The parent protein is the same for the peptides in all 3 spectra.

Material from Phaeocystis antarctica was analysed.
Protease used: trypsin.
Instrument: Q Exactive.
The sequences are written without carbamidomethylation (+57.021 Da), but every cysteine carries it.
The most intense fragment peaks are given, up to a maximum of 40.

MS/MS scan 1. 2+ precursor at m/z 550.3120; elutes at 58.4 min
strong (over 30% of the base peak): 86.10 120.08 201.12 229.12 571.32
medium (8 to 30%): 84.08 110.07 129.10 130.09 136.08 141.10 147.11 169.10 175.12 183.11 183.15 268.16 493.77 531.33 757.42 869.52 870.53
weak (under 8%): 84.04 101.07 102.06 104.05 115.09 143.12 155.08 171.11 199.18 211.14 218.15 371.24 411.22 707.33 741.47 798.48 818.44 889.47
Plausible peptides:
#1 IPAVQEMLAK, 0.99
Interpreted peaks: L/I immonium 86.10, y2-NH3+ 201.12, y1-H2O+ 129.10, K-NH3 immonium 84.08, int PA 169.10, y9++ 493.77, a2+ 183.15, y1+ 147.11, int PA-CO 141.10, y1-NH3+ 130.09, int PAV 268.16, E immonium 102.06, b2+ 211.14, Q immonium 101.07, E-H2O immonium 84.04, y8+ 889.47, y7+ 818.44, M immonium 104.05, y2+ 218.15, int AV-CO 143.12, int AV 171.11

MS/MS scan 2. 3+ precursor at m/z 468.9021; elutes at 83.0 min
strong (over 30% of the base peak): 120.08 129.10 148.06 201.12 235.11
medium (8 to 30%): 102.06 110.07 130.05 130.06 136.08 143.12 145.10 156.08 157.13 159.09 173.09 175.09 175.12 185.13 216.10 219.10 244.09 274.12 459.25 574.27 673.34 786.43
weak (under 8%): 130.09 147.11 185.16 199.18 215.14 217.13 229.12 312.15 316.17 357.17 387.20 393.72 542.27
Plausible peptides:
#1 DFNELLVDHFR, 0.99
Interpreted peaks: F immonium 120.08, a2+ 235.11, E immonium 102.06, y3+ 459.25, H immonium 110.07, y1+ 175.12, y5+ 673.34, y4+ 574.27, y6+ 786.43, int NEL 357.17, y6++ 393.72

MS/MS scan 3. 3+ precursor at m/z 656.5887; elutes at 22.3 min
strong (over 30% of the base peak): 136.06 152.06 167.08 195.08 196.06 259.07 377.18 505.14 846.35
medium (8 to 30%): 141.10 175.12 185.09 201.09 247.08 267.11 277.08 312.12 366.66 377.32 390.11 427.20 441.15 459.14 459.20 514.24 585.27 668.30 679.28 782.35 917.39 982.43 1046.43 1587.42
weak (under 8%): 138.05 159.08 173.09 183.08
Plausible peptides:
#1 EM[Oxidation]MDAQEAEANM[Oxidation]AHSDR, 0.99
Interpreted peaks: b2-H2O+ 259.07, y7+ 846.35, b4-H2O+ 505.14, y3+ 377.18, y5+ 585.27, y1+ 175.12, y4+ 514.24, y7-CH4SO+ 782.35, b2+ 277.08, y8++ 459.20, y9-CH4SO+ 982.43, b3-H2O+ 390.11, y8+ 917.39, y9+ 1046.43, int EA 201.09, int MD 247.08, y6++ 366.66, int EA-CO 173.09, int EA-H2O 183.08

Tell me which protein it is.
Heat shock protein 70 (PANT1444_LOCUS20574, A0A7S0NFU7).

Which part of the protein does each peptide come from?
DFNELLVDHFR (232-242), IPAVQEMLAK (343-352), EMMDAQEAEANMAHSDR (616-632).

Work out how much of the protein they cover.
38 of 858 residues, which is 4%.